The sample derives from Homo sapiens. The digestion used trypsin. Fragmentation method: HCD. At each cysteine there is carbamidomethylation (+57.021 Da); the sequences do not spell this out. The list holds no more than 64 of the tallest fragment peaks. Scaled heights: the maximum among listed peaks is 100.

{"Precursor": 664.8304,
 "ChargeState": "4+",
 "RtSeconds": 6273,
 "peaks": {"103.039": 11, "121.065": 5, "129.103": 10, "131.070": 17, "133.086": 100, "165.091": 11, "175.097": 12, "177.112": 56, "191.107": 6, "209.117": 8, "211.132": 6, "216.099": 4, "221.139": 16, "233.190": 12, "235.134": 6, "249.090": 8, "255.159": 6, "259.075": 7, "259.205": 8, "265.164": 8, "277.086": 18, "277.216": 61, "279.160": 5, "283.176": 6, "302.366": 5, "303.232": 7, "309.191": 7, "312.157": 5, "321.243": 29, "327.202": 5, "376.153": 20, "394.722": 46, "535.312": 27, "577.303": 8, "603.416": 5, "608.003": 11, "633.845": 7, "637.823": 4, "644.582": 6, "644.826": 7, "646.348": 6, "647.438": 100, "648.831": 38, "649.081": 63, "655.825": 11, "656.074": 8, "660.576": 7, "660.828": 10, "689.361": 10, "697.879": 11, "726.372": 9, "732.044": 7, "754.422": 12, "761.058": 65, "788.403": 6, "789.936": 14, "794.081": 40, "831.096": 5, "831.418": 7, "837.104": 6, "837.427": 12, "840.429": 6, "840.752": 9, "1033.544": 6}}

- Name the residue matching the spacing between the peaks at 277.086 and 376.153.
  The interval measures 99.067 and matches valine (V), residue mass 99.068.

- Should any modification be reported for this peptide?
  Yes. Present: oxidation on M1.

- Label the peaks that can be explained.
  249.090 (a2), 259.075 (b2-H2O), 277.086 (b2), 312.157 (b3-CH4SO), 376.153 (b3), 394.722 (y6(2+)), 577.303 (y9(2+)), 608.003 (y15(3+)), 633.845 (y10(2+)), 646.348 (y16(3+)), 648.831 (precursor-CH4SO(4+)), 649.081 (precursor-CH4SO(4+) 13C), 660.576 (precursor-NH3(4+)), 660.828 (precursor-NH3(4+) 13C), 689.361 (y17(3+)), 697.879 (y11(2+)), 732.044 (y18(3+)), 754.422 (y12(2+)), 761.058 (y19(3+)), 789.936 (y13(2+)), 794.081 (y20(3+)), 837.104 (y21(3+)), 1033.544 (y17(2+))

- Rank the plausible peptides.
  1. M(+15.99)EVSQEDDKALQLLHDIREQSR | confident, 99%

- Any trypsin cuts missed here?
  2 (after K9 and R18).

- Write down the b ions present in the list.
  b2 and b3.

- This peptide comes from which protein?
  Citron Rho-interacting kinase (CIT, O14578), residues 526 to 547.